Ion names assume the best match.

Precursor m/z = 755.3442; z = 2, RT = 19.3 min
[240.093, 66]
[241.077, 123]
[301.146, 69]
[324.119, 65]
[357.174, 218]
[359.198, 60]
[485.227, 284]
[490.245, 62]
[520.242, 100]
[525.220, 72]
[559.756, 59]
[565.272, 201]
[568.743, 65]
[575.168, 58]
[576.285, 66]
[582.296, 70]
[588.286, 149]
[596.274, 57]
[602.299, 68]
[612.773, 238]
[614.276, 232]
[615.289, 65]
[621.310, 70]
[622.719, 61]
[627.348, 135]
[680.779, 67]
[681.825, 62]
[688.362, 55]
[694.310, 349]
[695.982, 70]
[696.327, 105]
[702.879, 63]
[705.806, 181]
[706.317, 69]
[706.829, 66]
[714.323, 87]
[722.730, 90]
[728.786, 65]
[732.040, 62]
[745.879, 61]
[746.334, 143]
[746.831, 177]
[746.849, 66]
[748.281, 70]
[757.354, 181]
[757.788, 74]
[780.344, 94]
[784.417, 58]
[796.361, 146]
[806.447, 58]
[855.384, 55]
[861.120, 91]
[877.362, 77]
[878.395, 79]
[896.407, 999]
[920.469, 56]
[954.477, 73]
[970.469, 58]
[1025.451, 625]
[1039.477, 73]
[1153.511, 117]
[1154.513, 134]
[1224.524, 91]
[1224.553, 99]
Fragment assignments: 896.407 [y7]; 1025.451 [y8]; 694.310 [y5]; 485.227 [b5]; 612.773 [y10^2]; 614.276 [b6]; 357.174 [b4]; 565.272 [y4]; 705.806 [y12^2]; 746.831 [prec-17^2]; 746.334 [prec-18^2]; 1154.513 [y9 M+1]; 1153.511 [y9]; 1224.553 [y10]; 878.395 [y7-18]; 568.743 [y9-17^2]; 596.274 [b6-18]
Putative IDs:
* VGEAQETTEEFNR (near certain)
Modifications: none
Monoisotopic mass: 1508.6743 Da
Intensity explained: 53%
Bond coverage: 7 of 12
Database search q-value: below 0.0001

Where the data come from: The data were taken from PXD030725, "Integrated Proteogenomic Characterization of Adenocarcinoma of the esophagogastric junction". The origin of the sample is Homo sapiens. Conditions of this sample: material: esophagogastric junction tissue. Protein digestion was performed with trypsin. Instrument = autoflex.